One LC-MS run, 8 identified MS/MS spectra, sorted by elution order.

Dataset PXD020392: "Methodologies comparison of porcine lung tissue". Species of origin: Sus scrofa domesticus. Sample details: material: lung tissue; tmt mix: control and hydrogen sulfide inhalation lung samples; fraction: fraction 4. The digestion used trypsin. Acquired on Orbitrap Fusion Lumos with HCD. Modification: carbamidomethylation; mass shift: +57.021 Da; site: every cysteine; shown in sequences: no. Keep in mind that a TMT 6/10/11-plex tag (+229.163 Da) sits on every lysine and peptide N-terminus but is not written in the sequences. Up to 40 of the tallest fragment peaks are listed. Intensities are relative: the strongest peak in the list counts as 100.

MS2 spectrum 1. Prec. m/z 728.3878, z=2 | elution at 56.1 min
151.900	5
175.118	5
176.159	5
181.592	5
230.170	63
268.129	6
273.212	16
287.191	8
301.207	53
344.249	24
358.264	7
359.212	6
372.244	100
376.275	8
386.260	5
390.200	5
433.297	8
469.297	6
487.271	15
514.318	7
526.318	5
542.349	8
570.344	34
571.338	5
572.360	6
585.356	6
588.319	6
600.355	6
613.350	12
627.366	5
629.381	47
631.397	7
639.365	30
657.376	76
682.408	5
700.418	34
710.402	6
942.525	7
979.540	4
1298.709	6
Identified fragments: intact tag = 230.17, y1-H2O+ = 358.26, y1+ = 376.28, b1+ = 390.20, y2+ = 433.30, y7+ = 979.54
Candidates, best first:
1. CSPAYSQGK	fairly confident, 85%
Mods: only the fixed ones | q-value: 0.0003

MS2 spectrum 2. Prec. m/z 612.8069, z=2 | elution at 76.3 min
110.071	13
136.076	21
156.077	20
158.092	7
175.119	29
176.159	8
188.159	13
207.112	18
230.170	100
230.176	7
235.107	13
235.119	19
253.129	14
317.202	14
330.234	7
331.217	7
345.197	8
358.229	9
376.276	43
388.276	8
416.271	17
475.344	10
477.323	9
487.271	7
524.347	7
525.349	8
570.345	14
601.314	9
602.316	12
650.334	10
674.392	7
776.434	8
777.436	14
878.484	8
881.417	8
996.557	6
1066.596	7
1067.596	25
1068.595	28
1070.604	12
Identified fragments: y1-NH3+ = 158.09, y1+ = 175.12, intact tag = 230.17, a1+ = 317.20, b1+ = 345.20
Candidates, best first:
1. DFEGSGLDR	fairly confident, 90%
Mods: only the fixed ones | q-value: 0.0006 | Protein's organism: Sus scrofa

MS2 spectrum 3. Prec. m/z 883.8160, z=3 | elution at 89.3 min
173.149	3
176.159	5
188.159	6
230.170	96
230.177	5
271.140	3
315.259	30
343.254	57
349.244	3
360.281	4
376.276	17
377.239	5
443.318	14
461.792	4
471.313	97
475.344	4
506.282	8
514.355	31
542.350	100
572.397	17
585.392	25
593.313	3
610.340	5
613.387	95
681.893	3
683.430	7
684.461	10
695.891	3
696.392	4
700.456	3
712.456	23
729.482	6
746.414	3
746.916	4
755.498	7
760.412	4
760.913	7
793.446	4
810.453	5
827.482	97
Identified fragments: intact tag = 230.17, a1+ = 349.24, y1+ = 376.28, b1+ = 377.24, y2+ = 475.34, b2+ = 506.28, y3+ = 572.40, b3+ = 593.31, y4-NH3+ = 683.43, b8++ = 695.89, b8++ isotope = 696.39, y4+ = 700.46, b9++ = 760.41, b9++ isotope = 760.91
Candidates, best first:
1. FESKPQSQEVSEDQPVK	fairly confident, 90%
Mods: only the fixed ones | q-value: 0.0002

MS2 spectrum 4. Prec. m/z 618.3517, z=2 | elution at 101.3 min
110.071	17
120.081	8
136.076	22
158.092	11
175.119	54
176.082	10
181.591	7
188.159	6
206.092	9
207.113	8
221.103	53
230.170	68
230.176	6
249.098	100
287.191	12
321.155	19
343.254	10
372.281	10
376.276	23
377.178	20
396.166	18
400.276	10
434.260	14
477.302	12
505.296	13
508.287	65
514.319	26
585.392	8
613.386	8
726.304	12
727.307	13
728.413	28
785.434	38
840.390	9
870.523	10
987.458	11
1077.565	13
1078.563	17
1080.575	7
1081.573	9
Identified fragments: Imm-Y = 136.08, y1-NH3+ = 158.09, y1+ = 175.12, intact tag = 230.17, b1+ = 287.19, y2-NH3+ = 321.16, a2+ = 372.28, b2+ = 400.28, y4+ = 508.29, b3+ = 514.32, a4+ = 585.39, b4+ = 613.39, b5+ = 728.41, b6+ = 785.43
Candidates, best first:
1. GLNVDGIYR	confident, 99%
Mods: only the fixed ones | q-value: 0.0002

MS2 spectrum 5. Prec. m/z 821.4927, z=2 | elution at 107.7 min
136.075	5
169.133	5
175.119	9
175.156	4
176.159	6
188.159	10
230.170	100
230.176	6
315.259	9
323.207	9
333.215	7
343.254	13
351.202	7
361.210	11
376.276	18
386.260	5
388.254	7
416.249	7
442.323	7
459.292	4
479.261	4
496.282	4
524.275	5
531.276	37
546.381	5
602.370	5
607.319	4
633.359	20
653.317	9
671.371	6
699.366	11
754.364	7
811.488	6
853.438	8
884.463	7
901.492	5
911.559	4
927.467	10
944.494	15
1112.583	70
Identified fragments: intact tag = 230.17, a1+ = 315.26, b1+ = 343.25, y1+ = 376.28, b2+ = 442.32, y3+ = 633.36, b7+ = 811.49
Candidates, best first:
1. IVGPSGAVVPCK	fairly confident, 90%
Mods: only the fixed ones | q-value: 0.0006 | Protein's organism: Sus scrofa
Likely co-fragmented peptide: WDPAPGPVQQYR, charge 2, m/z 821.93; its peaks: y1+ = 175.12, b2+ = 531.28, b4+ = 699.37, b6+ = 853.44, y8+ = 944.49, y10+ = 1112.58

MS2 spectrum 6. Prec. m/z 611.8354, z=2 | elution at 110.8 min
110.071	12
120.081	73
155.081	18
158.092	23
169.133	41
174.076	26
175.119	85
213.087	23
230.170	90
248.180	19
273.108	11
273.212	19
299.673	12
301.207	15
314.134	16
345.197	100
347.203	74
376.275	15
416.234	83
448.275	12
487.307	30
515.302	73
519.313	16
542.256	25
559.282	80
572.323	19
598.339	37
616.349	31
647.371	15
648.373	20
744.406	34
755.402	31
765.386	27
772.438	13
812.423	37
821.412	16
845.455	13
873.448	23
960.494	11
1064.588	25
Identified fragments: Imm-F = 120.08, y1-NH3+ = 158.09, y1+ = 175.12, intact tag = 230.17, a3+ = 487.31, b3+ = 515.30, b4+ = 572.32, y7+ = 765.39, b6+ = 772.44
Candidates, best first:
1. LDGGLSFER	confident, 98%
Mods: only the fixed ones | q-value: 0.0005 | Protein's organism: Sus scrofa

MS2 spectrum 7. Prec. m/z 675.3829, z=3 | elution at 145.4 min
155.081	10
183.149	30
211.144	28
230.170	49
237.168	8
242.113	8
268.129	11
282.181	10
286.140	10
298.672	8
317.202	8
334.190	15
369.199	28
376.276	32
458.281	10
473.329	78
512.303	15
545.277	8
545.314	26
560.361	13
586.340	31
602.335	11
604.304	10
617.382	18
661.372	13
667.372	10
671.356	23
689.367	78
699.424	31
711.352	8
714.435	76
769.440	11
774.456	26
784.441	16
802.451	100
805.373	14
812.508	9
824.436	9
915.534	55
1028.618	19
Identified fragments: intact tag = 230.17, y3+ = 369.20, b2+ = 458.28, b3+ = 586.34, b4+ = 699.42, y6+ = 711.35, b5+ = 812.51, y7+ = 824.44
Candidates, best first:
1. VEQLLTSSLLQVDHGR	fairly confident, 90%
Mods: only the fixed ones | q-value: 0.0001
Likely co-fragmented peptide: SIDGSIILPLAPGSPK, charge 3, m/z 675.08; its peaks: y1+ = 376.28, y2+ = 473.33, b3+ = 545.31, y3+ = 560.36, b4+ = 602.34, y4+ = 617.38, b5+ = 689.37, y5+ = 714.44, b6+ = 802.45, b7+ = 915.53, b8+ = 1028.62

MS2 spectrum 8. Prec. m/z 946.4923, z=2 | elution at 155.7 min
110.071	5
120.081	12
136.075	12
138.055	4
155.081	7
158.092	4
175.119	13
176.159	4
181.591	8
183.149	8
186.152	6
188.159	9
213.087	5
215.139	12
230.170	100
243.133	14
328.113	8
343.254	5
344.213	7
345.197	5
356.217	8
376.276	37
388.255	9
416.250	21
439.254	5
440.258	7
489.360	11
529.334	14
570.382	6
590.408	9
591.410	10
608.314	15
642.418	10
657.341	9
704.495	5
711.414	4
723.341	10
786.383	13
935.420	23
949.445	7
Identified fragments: Imm-F = 120.08, y1-NH3+ = 158.09, y1+ = 175.12, intact tag = 230.17, internal DPD = 328.11, a1+ = 388.26, b1+ = 416.25, b2+ = 529.33, y6+ = 608.31, b3+ = 642.42, y7+ = 723.34, y9+ = 935.42
Candidates, best first:
1. WLLLSDPDDFSAGAR	confident, 99%
Mods: only the fixed ones | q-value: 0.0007